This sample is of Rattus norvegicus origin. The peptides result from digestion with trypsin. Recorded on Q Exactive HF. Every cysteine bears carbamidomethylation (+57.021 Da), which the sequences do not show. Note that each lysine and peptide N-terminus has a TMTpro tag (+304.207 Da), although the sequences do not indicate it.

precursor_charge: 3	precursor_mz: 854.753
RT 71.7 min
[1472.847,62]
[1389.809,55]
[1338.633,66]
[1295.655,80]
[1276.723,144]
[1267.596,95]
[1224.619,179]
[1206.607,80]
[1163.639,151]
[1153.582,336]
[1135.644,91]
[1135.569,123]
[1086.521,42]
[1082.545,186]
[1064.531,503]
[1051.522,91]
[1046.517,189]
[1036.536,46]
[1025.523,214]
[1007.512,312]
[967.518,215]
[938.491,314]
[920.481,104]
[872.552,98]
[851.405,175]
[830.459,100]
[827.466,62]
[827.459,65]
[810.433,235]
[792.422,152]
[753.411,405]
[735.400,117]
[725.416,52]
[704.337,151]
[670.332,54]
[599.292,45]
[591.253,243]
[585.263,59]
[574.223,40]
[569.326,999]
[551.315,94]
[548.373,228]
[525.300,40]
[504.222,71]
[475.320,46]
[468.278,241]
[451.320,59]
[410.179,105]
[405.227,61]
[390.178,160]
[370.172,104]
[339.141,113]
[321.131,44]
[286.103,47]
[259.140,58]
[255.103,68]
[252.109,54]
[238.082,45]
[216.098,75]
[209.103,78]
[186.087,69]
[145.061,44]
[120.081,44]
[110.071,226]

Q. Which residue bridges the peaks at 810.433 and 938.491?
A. The spacing of 128.058 matches glutamine (Q), whose residue mass is 128.059.

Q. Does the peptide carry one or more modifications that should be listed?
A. None to report.

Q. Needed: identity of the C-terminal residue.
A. Y, that is, tyrosine.

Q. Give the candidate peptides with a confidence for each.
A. YTPSGQSGAAASESLFISNHAY
ID confidence: 0.99
Next best: none close

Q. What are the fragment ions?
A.
y3 390.178
y4 504.222
y5 591.253
y6 704.337
y7 851.405
y9 1051.522
y11 1267.596
y12 1338.633
b1 468.278
b2 569.326
b4 753.411
b5 810.433
b6 938.491
b7 1025.523
b8 1082.545
b9 1153.582
b10 1224.619
b11 1295.655
y5-17 574.223
b2-18 551.315
b4-18 735.400
b5-18 792.422
b6-18 920.481
b7-18 1007.512
b8-18 1064.531
b9-18 1135.569
b10-18 1206.607
a4 725.416
internal SG 145.061
internal GQ 186.087
internal HA 209.103
internal QS 216.098
internal NH 252.109
internal SNH-18 321.131
internal SNH 339.141
internal PSGQ 370.172
internal SNHA 410.179
immonium H 110.071
immonium F 120.081
Probable second peptide in the scan: VAPEEHPVLLTEAPLNPK [z=3] - y1 451.320, b2 475.320, y2 548.373, b5 830.459, y5 872.552, b6 967.518, b8 1163.639, b9 1276.723, b10 1389.809